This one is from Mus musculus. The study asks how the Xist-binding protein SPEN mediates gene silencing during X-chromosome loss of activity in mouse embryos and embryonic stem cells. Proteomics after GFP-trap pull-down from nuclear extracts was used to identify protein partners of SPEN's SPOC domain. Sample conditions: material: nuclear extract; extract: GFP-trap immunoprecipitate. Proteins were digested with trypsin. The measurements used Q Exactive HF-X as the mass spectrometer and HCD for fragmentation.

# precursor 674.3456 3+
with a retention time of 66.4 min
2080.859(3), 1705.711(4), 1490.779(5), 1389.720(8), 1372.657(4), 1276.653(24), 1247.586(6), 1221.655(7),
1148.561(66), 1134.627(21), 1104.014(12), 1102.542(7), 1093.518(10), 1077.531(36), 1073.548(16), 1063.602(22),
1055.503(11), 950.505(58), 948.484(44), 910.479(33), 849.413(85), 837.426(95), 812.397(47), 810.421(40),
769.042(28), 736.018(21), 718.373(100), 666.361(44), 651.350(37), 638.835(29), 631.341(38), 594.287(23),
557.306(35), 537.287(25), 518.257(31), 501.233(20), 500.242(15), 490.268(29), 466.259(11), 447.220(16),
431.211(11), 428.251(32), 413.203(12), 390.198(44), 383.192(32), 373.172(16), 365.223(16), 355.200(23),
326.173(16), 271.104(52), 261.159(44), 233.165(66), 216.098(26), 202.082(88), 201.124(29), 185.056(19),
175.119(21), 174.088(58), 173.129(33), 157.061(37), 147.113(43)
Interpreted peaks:
ion	m/z
y1 +K	147.113
y3 +NE	390.198
y4 +Q	518.257
y5 +L	631.341
y6 +S	718.373
y7 +M	849.413
y8 +V	948.484
y9 +E	1077.531
y10 +A	1148.561
y11 +K	1276.653
y11 2+	638.835
y13 +TL	1490.779
y14 2+ +E	810.421
y16 2+ +SI	910.479
b2 +NS	202.082
b10	1073.548
y3-NH3	373.172
y4-H2O	500.242
y4-NH3	501.233
b2-NH3	185.056
b3-H2O	271.104
a2	174.088
internal SI-CO	173.129
internal SI	201.124
internal KAEV	428.251
internal SIET	431.211
Top candidate: NSSIETLKAEVMSLQNEK 0.99
Explained intensity: 53%
Bonds covered: 13 of 17
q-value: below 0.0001
From protein: DNA repair protein RAD50 (Rad50, P70388)
Location: 494-511
Residues whose order the peaks leave open: N1-S2, S3-I4, T6-L7, N16-E17